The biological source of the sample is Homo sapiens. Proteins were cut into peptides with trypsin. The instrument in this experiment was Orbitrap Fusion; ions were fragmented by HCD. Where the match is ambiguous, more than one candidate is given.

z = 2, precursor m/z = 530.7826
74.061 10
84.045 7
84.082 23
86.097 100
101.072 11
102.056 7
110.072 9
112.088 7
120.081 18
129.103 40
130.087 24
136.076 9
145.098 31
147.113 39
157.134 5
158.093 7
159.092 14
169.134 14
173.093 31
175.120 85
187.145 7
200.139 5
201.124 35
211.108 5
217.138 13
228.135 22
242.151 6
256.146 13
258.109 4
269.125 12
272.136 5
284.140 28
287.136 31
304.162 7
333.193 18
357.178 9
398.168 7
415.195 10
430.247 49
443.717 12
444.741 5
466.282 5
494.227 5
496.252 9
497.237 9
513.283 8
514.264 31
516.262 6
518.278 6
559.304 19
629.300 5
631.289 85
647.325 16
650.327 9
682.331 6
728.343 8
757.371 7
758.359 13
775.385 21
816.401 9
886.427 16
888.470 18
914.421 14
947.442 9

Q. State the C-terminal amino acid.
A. Lysine (K).

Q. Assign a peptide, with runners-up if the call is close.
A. TAIQEELEK
Confidence: 0.99

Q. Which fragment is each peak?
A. 74.06 [a1], 84.05 [Imm-E-H2O], 84.08 [Imm-K-NH3], 86.10 [Imm-L/I], 101.07 [Imm-Q], 102.06 [Imm-E], 129.10 [y1-H2O], 130.09 [y1-NH3], 145.10 [a2], 147.11 [y1], 173.09 [b2], 444.74 [y7^2], 647.33 [y5], 757.37 [y6-H2O], 758.36 [y6-NH3], 775.39 [y6], 888.47 [y7]

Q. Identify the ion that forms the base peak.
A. At m/z 86.097 the ion is Imm-L/I, which denotes the immonium ion of leucine or isoleucine.

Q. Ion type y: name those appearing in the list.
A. y1, y5, y6 and y7.